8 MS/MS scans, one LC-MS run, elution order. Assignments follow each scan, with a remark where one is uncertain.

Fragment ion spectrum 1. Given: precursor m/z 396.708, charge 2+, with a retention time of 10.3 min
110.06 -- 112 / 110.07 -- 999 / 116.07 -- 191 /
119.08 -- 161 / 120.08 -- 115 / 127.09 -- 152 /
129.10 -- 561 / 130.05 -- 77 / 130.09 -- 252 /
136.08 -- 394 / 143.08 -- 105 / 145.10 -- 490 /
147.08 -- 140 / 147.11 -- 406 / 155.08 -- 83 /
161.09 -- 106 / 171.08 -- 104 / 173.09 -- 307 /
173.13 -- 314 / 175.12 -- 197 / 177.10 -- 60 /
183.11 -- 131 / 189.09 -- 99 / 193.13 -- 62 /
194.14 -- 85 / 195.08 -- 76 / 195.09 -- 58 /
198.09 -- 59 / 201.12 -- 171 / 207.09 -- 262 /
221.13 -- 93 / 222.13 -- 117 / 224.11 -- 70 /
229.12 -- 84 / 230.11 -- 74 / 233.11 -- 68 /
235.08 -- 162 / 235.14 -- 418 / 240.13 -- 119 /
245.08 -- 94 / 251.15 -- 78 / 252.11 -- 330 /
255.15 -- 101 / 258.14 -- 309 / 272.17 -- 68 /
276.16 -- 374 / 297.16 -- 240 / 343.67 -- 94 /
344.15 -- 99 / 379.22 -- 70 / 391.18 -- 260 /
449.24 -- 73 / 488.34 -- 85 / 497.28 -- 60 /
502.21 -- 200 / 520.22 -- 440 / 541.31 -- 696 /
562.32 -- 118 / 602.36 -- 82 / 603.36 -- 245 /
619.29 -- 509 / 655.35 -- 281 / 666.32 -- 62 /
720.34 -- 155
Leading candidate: HNPATPR
ID confidence: very likely
Assignments:
110.06 -- 112 = ? / 110.07 -- 999 = Imm-H / 116.07 -- 191 = ? /
119.08 -- 161 = ? / 120.08 -- 115 = ? / 127.09 -- 152 = ? /
129.10 -- 561 = ? / 130.05 -- 77 = ? / 130.09 -- 252 = ? /
136.08 -- 394 = ? / 143.08 -- 105 = ? / 145.10 -- 490 = ? /
147.08 -- 140 = ? / 147.11 -- 406 = ? / 155.08 -- 83 = ? /
161.09 -- 106 = ? / 171.08 -- 104 = ? / 173.09 -- 307 = ? /
173.13 -- 314 = ? / 175.12 -- 197 = y_1 / 177.10 -- 60 = ? /
183.11 -- 131 = ? / 189.09 -- 99 = ? / 193.13 -- 62 = ? /
194.14 -- 85 = ? / 195.08 -- 76 = ? / 195.09 -- 58 = ? /
198.09 -- 59 = ? / 201.12 -- 171 = ? / 207.09 -- 262 = ? /
221.13 -- 93 = ? / 222.13 -- 117 = ? / 224.11 -- 70 = a_2 /
229.12 -- 84 = ? / 230.11 -- 74 = ? / 233.11 -- 68 = ? /
235.08 -- 162 = b_2-NH3 / 235.14 -- 418 = ? / 240.13 -- 119 = ? /
245.08 -- 94 = ? / 251.15 -- 78 = ? / 252.11 -- 330 = b_2 /
255.15 -- 101 = y_2-NH3 / 258.14 -- 309 = ? / 272.17 -- 68 = y_2 /
276.16 -- 374 = ? / 297.16 -- 240 = ? / 343.67 -- 94 = ? /
344.15 -- 99 = ? / 379.22 -- 70 = ? / 391.18 -- 260 = ? /
449.24 -- 73 = ? / 488.34 -- 85 = ? / 497.28 -- 60 = ? /
502.21 -- 200 = ? / 520.22 -- 440 = ? / 541.31 -- 696 = y_5 /
562.32 -- 118 = ? / 602.36 -- 82 = ? / 603.36 -- 245 = ? /
619.29 -- 509 = ? / 655.35 -- 281 = y_6 / 666.32 -- 62 = ? /
720.34 -- 155 = ?

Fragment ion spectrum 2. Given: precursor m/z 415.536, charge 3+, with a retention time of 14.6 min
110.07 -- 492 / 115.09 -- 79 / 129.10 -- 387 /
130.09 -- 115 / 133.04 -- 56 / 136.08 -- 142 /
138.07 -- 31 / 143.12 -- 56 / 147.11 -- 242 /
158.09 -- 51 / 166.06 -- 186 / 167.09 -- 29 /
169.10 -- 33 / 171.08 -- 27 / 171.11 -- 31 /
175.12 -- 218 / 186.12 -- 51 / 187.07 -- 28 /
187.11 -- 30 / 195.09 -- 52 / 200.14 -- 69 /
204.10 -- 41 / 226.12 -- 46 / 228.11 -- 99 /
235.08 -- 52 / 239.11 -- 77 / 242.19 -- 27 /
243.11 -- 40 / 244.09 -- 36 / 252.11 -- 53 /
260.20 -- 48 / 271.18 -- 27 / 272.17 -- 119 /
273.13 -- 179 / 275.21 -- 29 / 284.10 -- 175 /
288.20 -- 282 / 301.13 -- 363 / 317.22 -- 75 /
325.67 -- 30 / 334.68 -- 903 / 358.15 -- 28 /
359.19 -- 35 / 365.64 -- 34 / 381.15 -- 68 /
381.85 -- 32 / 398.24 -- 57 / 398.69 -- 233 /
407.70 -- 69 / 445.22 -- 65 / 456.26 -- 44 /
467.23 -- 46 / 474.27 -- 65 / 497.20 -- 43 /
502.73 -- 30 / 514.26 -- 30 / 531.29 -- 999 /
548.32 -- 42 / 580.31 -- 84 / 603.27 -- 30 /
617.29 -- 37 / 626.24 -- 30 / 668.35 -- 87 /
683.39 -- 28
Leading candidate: THEEEAC[Carbamidomethyl]LKK
ID confidence: likely
Assignments:
110.07 -- 492 = Imm-H / 115.09 -- 79 = ? / 129.10 -- 387 = y_1-H2O /
130.09 -- 115 = y_1-NH3 / 133.04 -- 56 = Imm-C(cam) / 136.08 -- 142 = ? /
138.07 -- 31 = ? / 143.12 -- 56 = ? / 147.11 -- 242 = y_1 /
158.09 -- 51 = ? / 166.06 -- 186 = ? / 167.09 -- 29 = ? /
169.10 -- 33 = ? / 171.08 -- 27 = ? / 171.11 -- 31 = ? /
175.12 -- 218 = ? / 186.12 -- 51 = ? / 187.07 -- 28 = ? /
187.11 -- 30 = ? / 195.09 -- 52 = ? / 200.14 -- 69 = ? /
204.10 -- 41 = ? / 226.12 -- 46 = ? / 228.11 -- 99 = ? /
235.08 -- 52 = ? / 239.11 -- 77 = b_2 / 242.19 -- 27 = ? /
243.11 -- 40 = ? / 244.09 -- 36 = ? / 252.11 -- 53 = ? /
260.20 -- 48 = ? / 271.18 -- 27 = ? / 272.17 -- 119 = ? /
273.13 -- 179 = ? / 275.21 -- 29 = y_2 / 284.10 -- 175 = ? /
288.20 -- 282 = ? / 301.13 -- 363 = ? / 317.22 -- 75 = ? /
325.67 -- 30 = ? / 334.68 -- 903 = ? / 358.15 -- 28 = ? /
359.19 -- 35 = ? / 365.64 -- 34 = ? / 381.15 -- 68 = ? /
381.85 -- 32 = y_9^3 / 398.24 -- 57 = ? / 398.69 -- 233 = ? /
407.70 -- 69 = ? / 445.22 -- 65 = ? / 456.26 -- 44 = ? /
467.23 -- 46 = ? / 474.27 -- 65 = ? / 497.20 -- 43 = b_4 /
502.73 -- 30 = ? / 514.26 -- 30 = ? / 531.29 -- 999 = ? /
548.32 -- 42 = y_4 / 580.31 -- 84 = ? / 603.27 -- 30 = ? /
617.29 -- 37 = ? / 626.24 -- 30 = b_5 / 668.35 -- 87 = ? /
683.39 -- 28 = ?

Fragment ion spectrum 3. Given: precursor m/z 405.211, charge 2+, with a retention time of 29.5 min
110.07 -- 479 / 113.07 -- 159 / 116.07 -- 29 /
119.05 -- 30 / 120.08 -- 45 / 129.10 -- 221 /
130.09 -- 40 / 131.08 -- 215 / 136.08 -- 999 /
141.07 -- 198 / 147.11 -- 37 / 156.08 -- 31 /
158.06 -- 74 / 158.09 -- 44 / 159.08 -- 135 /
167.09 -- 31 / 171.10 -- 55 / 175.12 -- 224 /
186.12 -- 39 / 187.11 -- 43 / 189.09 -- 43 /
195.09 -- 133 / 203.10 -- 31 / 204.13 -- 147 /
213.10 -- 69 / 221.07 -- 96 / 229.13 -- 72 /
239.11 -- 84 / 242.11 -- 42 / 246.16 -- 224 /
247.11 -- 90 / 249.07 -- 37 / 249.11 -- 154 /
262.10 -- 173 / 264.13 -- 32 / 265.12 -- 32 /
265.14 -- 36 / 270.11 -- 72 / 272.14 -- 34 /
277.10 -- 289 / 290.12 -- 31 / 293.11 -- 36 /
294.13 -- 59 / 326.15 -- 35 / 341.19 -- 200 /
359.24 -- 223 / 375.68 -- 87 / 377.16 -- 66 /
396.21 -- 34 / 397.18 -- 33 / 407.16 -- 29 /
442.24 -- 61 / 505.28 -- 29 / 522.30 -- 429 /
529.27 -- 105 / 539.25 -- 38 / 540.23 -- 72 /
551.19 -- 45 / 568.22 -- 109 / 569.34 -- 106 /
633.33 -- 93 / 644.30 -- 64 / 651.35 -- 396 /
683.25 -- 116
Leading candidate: GTEYLAR
ID confidence: near certain
Assignments:
110.07 -- 479 = ? / 113.07 -- 159 = ? / 116.07 -- 29 = ? /
119.05 -- 30 = ? / 120.08 -- 45 = ? / 129.10 -- 221 = ? /
130.09 -- 40 = ? / 131.08 -- 215 = a_2 / 136.08 -- 999 = Imm-Y /
141.07 -- 198 = b_2-H2O / 147.11 -- 37 = ? / 156.08 -- 31 = ? /
158.06 -- 74 = ? / 158.09 -- 44 = y_1-NH3 / 159.08 -- 135 = b_2 /
167.09 -- 31 = ? / 171.10 -- 55 = ? / 175.12 -- 224 = y_1 /
186.12 -- 39 = ? / 187.11 -- 43 = ? / 189.09 -- 43 = ? /
195.09 -- 133 = ? / 203.10 -- 31 = ? / 204.13 -- 147 = ? /
213.10 -- 69 = ? / 221.07 -- 96 = ? / 229.13 -- 72 = y_2-NH3 /
239.11 -- 84 = ? / 242.11 -- 42 = ? / 246.16 -- 224 = y_2 /
247.11 -- 90 = ? / 249.07 -- 37 = ? / 249.11 -- 154 = ? /
262.10 -- 173 = ? / 264.13 -- 32 = ? / 265.12 -- 32 = int(EY-CO) /
265.14 -- 36 = ? / 270.11 -- 72 = b_3-H2O / 272.14 -- 34 = ? /
277.10 -- 289 = ? / 290.12 -- 31 = ? / 293.11 -- 36 = int(EY) /
294.13 -- 59 = ? / 326.15 -- 35 = ? / 341.19 -- 200 = ? /
359.24 -- 223 = y_3 / 375.68 -- 87 = ? / 377.16 -- 66 = ? /
396.21 -- 34 = precursor-H2O^2 / 397.18 -- 33 = ? / 407.16 -- 29 = ? /
442.24 -- 61 = ? / 505.28 -- 29 = y_4-NH3 / 522.30 -- 429 = y_4 /
529.27 -- 105 = ? / 539.25 -- 38 = ? / 540.23 -- 72 = ? /
551.19 -- 45 = ? / 568.22 -- 109 = ? / 569.34 -- 106 = ? /
633.33 -- 93 = y_5-H2O / 644.30 -- 64 = ? / 651.35 -- 396 = y_5 /
683.25 -- 116 = ?

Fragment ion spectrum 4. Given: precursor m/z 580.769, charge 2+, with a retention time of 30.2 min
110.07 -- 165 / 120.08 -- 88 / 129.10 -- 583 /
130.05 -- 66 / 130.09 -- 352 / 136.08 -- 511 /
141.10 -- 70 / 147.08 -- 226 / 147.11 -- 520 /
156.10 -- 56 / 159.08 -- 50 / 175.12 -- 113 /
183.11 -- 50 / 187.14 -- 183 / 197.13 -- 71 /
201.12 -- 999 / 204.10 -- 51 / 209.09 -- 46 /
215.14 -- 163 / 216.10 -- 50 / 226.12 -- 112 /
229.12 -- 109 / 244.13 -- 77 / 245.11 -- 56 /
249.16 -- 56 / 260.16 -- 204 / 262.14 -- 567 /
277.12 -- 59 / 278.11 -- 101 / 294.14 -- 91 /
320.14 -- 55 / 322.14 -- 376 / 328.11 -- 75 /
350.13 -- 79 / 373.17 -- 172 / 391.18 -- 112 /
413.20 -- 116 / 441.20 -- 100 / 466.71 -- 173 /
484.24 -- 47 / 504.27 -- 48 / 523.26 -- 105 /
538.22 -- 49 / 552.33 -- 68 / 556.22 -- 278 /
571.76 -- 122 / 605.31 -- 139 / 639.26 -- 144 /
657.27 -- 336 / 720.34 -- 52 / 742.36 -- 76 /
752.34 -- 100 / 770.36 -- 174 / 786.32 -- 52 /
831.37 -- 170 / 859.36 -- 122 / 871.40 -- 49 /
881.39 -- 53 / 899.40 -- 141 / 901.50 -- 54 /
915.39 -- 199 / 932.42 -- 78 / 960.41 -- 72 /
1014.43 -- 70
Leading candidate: EDPLSDELDK
ID confidence: toss-up
Assignments:
110.07 -- 165 = ? / 120.08 -- 88 = ? / 129.10 -- 583 = y_1-H2O /
130.05 -- 66 = ? / 130.09 -- 352 = y_1-NH3 / 136.08 -- 511 = ? /
141.10 -- 70 = ? / 147.08 -- 226 = ? / 147.11 -- 520 = y_1 /
156.10 -- 56 = ? / 159.08 -- 50 = ? / 175.12 -- 113 = ? /
183.11 -- 50 = ? / 187.14 -- 183 = ? / 197.13 -- 71 = ? /
201.12 -- 999 = ? / 204.10 -- 51 = ? / 209.09 -- 46 = ? /
215.14 -- 163 = ? / 216.10 -- 50 = ? / 226.12 -- 112 = ? /
229.12 -- 109 = ? / 244.13 -- 77 = y_2-H2O / 245.11 -- 56 = y_2-NH3 /
249.16 -- 56 = ? / 260.16 -- 204 = ? / 262.14 -- 567 = y_2 /
277.12 -- 59 = ? / 278.11 -- 101 = ? / 294.14 -- 91 = ? /
320.14 -- 55 = ? / 322.14 -- 376 = ? / 328.11 -- 75 = ? /
350.13 -- 79 = ? / 373.17 -- 172 = ? / 391.18 -- 112 = ? /
413.20 -- 116 = int(DPLS) / 441.20 -- 100 = ? / 466.71 -- 173 = ? /
484.24 -- 47 = ? / 504.27 -- 48 = y_4 / 523.26 -- 105 = ? /
538.22 -- 49 = ? / 552.33 -- 68 = ? / 556.22 -- 278 = ? /
571.76 -- 122 = precursor-H2O^2 / 605.31 -- 139 = ? / 639.26 -- 144 = b_6-H2O /
657.27 -- 336 = b_6 / 720.34 -- 52 = ? / 742.36 -- 76 = ? /
752.34 -- 100 = ? / 770.36 -- 174 = ? / 786.32 -- 52 = b_7 /
831.37 -- 170 = ? / 859.36 -- 122 = ? / 871.40 -- 49 = a_8 /
881.39 -- 53 = b_8-H2O / 899.40 -- 141 = b_8 / 901.50 -- 54 = ? /
915.39 -- 199 = ? / 932.42 -- 78 = ? / 960.41 -- 72 = ? /
1014.43 -- 70 = b_9

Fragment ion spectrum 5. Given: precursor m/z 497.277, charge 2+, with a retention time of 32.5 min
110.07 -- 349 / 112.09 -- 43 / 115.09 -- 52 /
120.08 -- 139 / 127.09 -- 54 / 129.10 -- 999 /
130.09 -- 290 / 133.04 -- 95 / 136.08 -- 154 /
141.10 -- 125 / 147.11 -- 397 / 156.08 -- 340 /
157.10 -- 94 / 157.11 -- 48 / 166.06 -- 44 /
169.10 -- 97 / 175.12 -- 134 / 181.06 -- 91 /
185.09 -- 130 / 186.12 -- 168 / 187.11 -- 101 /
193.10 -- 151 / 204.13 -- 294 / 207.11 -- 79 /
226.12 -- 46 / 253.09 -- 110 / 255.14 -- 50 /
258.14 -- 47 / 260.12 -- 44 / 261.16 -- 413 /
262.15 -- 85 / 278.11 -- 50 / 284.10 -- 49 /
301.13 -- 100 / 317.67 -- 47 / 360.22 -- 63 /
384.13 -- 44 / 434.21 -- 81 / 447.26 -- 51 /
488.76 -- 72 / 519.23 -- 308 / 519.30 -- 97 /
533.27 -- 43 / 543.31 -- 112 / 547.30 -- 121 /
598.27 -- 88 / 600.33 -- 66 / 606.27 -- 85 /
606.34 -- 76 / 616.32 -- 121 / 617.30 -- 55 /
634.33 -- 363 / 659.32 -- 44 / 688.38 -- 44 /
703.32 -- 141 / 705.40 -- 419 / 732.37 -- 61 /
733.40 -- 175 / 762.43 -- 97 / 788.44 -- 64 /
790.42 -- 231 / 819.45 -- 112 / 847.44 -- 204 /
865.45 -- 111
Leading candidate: RYGGISVGGK
ID confidence: near certain
Assignments:
110.07 -- 349 = ? / 112.09 -- 43 = Imm-R-NH3 / 115.09 -- 52 = ? /
120.08 -- 139 = ? / 127.09 -- 54 = ? / 129.10 -- 999 = y_1-H2O /
130.09 -- 290 = y_1-NH3 / 133.04 -- 95 = ? / 136.08 -- 154 = Imm-Y /
141.10 -- 125 = ? / 147.11 -- 397 = y_1 / 156.08 -- 340 = ? /
157.10 -- 94 = ? / 157.11 -- 48 = ? / 166.06 -- 44 = ? /
169.10 -- 97 = ? / 175.12 -- 134 = ? / 181.06 -- 91 = ? /
185.09 -- 130 = ? / 186.12 -- 168 = y_2-H2O / 187.11 -- 101 = y_2-NH3 /
193.10 -- 151 = ? / 204.13 -- 294 = y_2 / 207.11 -- 79 = ? /
226.12 -- 46 = ? / 253.09 -- 110 = ? / 255.14 -- 50 = ? /
258.14 -- 47 = int(GIS) / 260.12 -- 44 = ? / 261.16 -- 413 = y_3 /
262.15 -- 85 = ? / 278.11 -- 50 = int(YGG) / 284.10 -- 49 = ? /
301.13 -- 100 = ? / 317.67 -- 47 = b_6^2 / 360.22 -- 63 = y_4 /
384.13 -- 44 = ? / 434.21 -- 81 = b_4 / 447.26 -- 51 = y_5 /
488.76 -- 72 = precursor-NH3^2 / 519.23 -- 308 = ? / 519.30 -- 97 = a_5 /
533.27 -- 43 = ? / 543.31 -- 112 = y_6-NH3 / 547.30 -- 121 = b_5 /
598.27 -- 88 = ? / 600.33 -- 66 = y_7-NH3 / 606.27 -- 85 = ? /
606.34 -- 76 = a_6 / 616.32 -- 121 = b_6-H2O / 617.30 -- 55 = b_6-NH3 /
634.33 -- 363 = b_6 / 659.32 -- 44 = ? / 688.38 -- 44 = ? /
703.32 -- 141 = ? / 705.40 -- 419 = a_7 / 732.37 -- 61 = ? /
733.40 -- 175 = b_7 / 762.43 -- 97 = a_8 / 788.44 -- 64 = ? /
790.42 -- 231 = b_8 / 819.45 -- 112 = a_9 / 847.44 -- 204 = b_9 /
865.45 -- 111 = ?

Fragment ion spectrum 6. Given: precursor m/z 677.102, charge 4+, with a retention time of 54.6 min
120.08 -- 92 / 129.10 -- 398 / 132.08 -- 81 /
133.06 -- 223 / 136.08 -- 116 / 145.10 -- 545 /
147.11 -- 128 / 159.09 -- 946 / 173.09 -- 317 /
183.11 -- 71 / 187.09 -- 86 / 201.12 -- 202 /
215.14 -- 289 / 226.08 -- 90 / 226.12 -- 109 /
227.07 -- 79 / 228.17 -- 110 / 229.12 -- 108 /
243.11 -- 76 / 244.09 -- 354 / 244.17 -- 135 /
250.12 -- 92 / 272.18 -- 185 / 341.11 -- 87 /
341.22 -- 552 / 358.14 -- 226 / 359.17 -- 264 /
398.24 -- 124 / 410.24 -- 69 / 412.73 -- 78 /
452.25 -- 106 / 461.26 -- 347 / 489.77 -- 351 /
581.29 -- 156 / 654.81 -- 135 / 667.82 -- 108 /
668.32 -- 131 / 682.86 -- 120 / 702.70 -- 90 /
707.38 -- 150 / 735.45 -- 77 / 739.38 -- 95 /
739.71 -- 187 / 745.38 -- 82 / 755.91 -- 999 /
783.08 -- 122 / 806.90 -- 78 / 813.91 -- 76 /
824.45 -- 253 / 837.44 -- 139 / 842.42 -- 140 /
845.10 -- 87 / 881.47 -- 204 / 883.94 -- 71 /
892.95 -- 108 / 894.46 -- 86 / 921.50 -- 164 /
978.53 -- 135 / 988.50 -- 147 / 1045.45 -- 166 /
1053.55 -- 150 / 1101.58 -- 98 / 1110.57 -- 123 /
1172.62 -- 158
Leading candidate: TAWLQGAGPH[Carbamidomethyl]RPAPGETPPEEKPPK
ID confidence: long shot
Assignments:
120.08 -- 92 = ? / 129.10 -- 398 = y_1-H2O / 132.08 -- 81 = ? /
133.06 -- 223 = ? / 136.08 -- 116 = ? / 145.10 -- 545 = a_2 /
147.11 -- 128 = y_1 / 159.09 -- 946 = Imm-W / 173.09 -- 317 = b_2 /
183.11 -- 71 = ? / 187.09 -- 86 = ? / 201.12 -- 202 = ? /
215.14 -- 289 = ? / 226.08 -- 90 = ? / 226.12 -- 109 = int(AGP) /
227.07 -- 79 = ? / 228.17 -- 110 = ? / 229.12 -- 108 = ? /
243.11 -- 76 = ? / 244.09 -- 354 = ? / 244.17 -- 135 = y_2 /
250.12 -- 92 = ? / 272.18 -- 185 = ? / 341.11 -- 87 = ? /
341.22 -- 552 = y_3 / 358.14 -- 226 = ? / 359.17 -- 264 = b_3 /
398.24 -- 124 = ? / 410.24 -- 69 = ? / 412.73 -- 78 = y_7^2 /
452.25 -- 106 = y_8-H2O^2 / 461.26 -- 347 = y_8^2 / 489.77 -- 351 = ? /
581.29 -- 156 = int(PPEEK) / 654.81 -- 135 = ? / 667.82 -- 108 = ? /
668.32 -- 131 = ? / 682.86 -- 120 = ? / 702.70 -- 90 = y_20^3 /
707.38 -- 150 = ? / 735.45 -- 77 = ? / 739.38 -- 95 = ? /
739.71 -- 187 = ? / 745.38 -- 82 = y_21^3 / 755.91 -- 999 = ? /
783.08 -- 122 = y_22^3 / 806.90 -- 78 = ? / 813.91 -- 76 = ? /
824.45 -- 253 = y_7 / 837.44 -- 139 = ? / 842.42 -- 140 = b_16^2 /
845.10 -- 87 = y_23^3 / 881.47 -- 204 = ? / 883.94 -- 71 = b_17-H2O^2 /
892.95 -- 108 = b_17^2 / 894.46 -- 86 = ? / 921.50 -- 164 = y_8 /
978.53 -- 135 = ? / 988.50 -- 147 = ? / 1045.45 -- 166 = ? /
1053.55 -- 150 = y_20^2 / 1101.58 -- 98 = ? / 1110.57 -- 123 = ? /
1172.62 -- 158 = ?

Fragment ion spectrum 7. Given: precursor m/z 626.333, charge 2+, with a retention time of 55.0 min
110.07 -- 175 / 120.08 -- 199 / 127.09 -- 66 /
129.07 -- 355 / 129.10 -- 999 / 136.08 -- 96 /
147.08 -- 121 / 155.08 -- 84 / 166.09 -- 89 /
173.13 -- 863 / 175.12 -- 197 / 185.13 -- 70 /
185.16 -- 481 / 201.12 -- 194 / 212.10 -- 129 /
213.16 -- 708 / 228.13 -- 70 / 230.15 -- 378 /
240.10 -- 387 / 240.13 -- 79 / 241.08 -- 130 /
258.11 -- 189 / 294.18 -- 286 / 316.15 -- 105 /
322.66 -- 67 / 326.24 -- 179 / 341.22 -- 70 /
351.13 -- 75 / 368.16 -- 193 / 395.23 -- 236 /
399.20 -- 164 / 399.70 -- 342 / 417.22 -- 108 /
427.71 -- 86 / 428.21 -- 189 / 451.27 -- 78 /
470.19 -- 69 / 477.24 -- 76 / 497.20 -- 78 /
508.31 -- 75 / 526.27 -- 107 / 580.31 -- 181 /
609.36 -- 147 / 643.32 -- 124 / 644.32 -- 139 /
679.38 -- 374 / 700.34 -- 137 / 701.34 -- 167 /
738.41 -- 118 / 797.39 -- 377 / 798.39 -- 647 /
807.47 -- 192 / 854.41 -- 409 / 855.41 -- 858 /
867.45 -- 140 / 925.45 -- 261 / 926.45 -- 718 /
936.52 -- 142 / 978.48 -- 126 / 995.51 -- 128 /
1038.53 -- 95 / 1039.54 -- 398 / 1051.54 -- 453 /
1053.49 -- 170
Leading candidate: SIDEKVELYR
ID confidence: near certain
Assignments:
110.07 -- 175 = ? / 120.08 -- 199 = ? / 127.09 -- 66 = ? /
129.07 -- 355 = ? / 129.10 -- 999 = ? / 136.08 -- 96 = Imm-Y /
147.08 -- 121 = ? / 155.08 -- 84 = ? / 166.09 -- 89 = ? /
173.13 -- 863 = a_2 / 175.12 -- 197 = y_1 / 185.13 -- 70 = ? /
185.16 -- 481 = ? / 201.12 -- 194 = b_2 / 212.10 -- 129 = ? /
213.16 -- 708 = ? / 228.13 -- 70 = ? / 230.15 -- 378 = ? /
240.10 -- 387 = ? / 240.13 -- 79 = ? / 241.08 -- 130 = ? /
258.11 -- 189 = ? / 294.18 -- 286 = ? / 316.15 -- 105 = b_3 /
322.66 -- 67 = ? / 326.24 -- 179 = ? / 341.22 -- 70 = ? /
351.13 -- 75 = ? / 368.16 -- 193 = ? / 395.23 -- 236 = ? /
399.20 -- 164 = ? / 399.70 -- 342 = ? / 417.22 -- 108 = ? /
427.71 -- 86 = ? / 428.21 -- 189 = ? / 451.27 -- 78 = y_3 /
470.19 -- 69 = ? / 477.24 -- 76 = ? / 497.20 -- 78 = ? /
508.31 -- 75 = ? / 526.27 -- 107 = y_8^2 / 580.31 -- 181 = y_4 /
609.36 -- 147 = ? / 643.32 -- 124 = ? / 644.32 -- 139 = ? /
679.38 -- 374 = y_5 / 700.34 -- 137 = ? / 701.34 -- 167 = ? /
738.41 -- 118 = ? / 797.39 -- 377 = ? / 798.39 -- 647 = ? /
807.47 -- 192 = y_6 / 854.41 -- 409 = ? / 855.41 -- 858 = ? /
867.45 -- 140 = ? / 925.45 -- 261 = ? / 926.45 -- 718 = ? /
936.52 -- 142 = y_7 / 978.48 -- 126 = ? / 995.51 -- 128 = ? /
1038.53 -- 95 = ? / 1039.54 -- 398 = ? / 1051.54 -- 453 = y_8 /
1053.49 -- 170 = ?

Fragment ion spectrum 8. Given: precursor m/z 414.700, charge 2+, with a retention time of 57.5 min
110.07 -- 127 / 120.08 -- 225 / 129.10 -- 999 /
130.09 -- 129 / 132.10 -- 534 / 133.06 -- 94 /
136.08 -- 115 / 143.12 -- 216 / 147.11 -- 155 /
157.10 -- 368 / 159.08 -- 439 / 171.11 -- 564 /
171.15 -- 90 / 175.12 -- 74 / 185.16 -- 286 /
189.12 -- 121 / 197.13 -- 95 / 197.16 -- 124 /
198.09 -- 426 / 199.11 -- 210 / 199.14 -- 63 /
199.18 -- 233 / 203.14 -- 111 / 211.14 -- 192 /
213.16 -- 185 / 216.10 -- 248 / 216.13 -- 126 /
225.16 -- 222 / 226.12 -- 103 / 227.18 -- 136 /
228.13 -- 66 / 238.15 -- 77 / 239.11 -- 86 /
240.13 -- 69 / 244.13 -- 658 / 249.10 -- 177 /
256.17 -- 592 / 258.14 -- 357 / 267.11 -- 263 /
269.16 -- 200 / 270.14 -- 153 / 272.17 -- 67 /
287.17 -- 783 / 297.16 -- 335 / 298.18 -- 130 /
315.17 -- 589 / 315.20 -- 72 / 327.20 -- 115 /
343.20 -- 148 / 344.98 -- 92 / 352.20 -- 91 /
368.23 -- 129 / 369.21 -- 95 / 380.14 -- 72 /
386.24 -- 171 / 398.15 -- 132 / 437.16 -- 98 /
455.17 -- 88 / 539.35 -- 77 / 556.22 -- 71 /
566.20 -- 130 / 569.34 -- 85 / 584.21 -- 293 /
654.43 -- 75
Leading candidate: EHMGEIL
ID confidence: likely
Assignments:
110.07 -- 127 = Imm-H / 120.08 -- 225 = ? / 129.10 -- 999 = ? /
130.09 -- 129 = ? / 132.10 -- 534 = y_1 / 133.06 -- 94 = ? /
136.08 -- 115 = ? / 143.12 -- 216 = ? / 147.11 -- 155 = ? /
157.10 -- 368 = ? / 159.08 -- 439 = ? / 171.11 -- 564 = ? /
171.15 -- 90 = ? / 175.12 -- 74 = ? / 185.16 -- 286 = ? /
189.12 -- 121 = ? / 197.13 -- 95 = ? / 197.16 -- 124 = ? /
198.09 -- 426 = ? / 199.11 -- 210 = ? / 199.14 -- 63 = ? /
199.18 -- 233 = ? / 203.14 -- 111 = ? / 211.14 -- 192 = ? /
213.16 -- 185 = ? / 216.10 -- 248 = ? / 216.13 -- 126 = ? /
225.16 -- 222 = ? / 226.12 -- 103 = ? / 227.18 -- 136 = y_2-H2O /
228.13 -- 66 = ? / 238.15 -- 77 = ? / 239.11 -- 86 = a_2 /
240.13 -- 69 = ? / 244.13 -- 658 = ? / 249.10 -- 177 = b_2-H2O /
256.17 -- 592 = ? / 258.14 -- 357 = ? / 267.11 -- 263 = b_2 /
269.16 -- 200 = ? / 270.14 -- 153 = ? / 272.17 -- 67 = ? /
287.17 -- 783 = ? / 297.16 -- 335 = ? / 298.18 -- 130 = ? /
315.17 -- 589 = ? / 315.20 -- 72 = ? / 327.20 -- 115 = ? /
343.20 -- 148 = ? / 344.98 -- 92 = ? / 352.20 -- 91 = ? /
368.23 -- 129 = ? / 369.21 -- 95 = ? / 380.14 -- 72 = b_3-H2O /
386.24 -- 171 = ? / 398.15 -- 132 = b_3 / 437.16 -- 98 = b_4-H2O /
455.17 -- 88 = b_4 / 539.35 -- 77 = ? / 556.22 -- 71 = a_5 /
566.20 -- 130 = b_5-H2O / 569.34 -- 85 = ? / 584.21 -- 293 = b_5 /
654.43 -- 75 = ?

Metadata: The specimen is from Bos taurus. Limited proteolysis coupled to mass spectrometry (LiP-MS) was used to map structural changes in the rod cyclic nucleotide-gated channel when it binds calmodulin, directly in native bovine rod outer segment membranes. Membrane suspensions were incubated with increasing amounts of calmodulin (0-3 ug) and briefly digested with proteinase K (LiP), or mock-treated with water as trypsin-only controls, in quadruplicates. Sample conditions: material: rod outer segment membranes. Protease used: trypsin. Mass spectrometer Orbitrap Exploris 480, fragmentation HCD.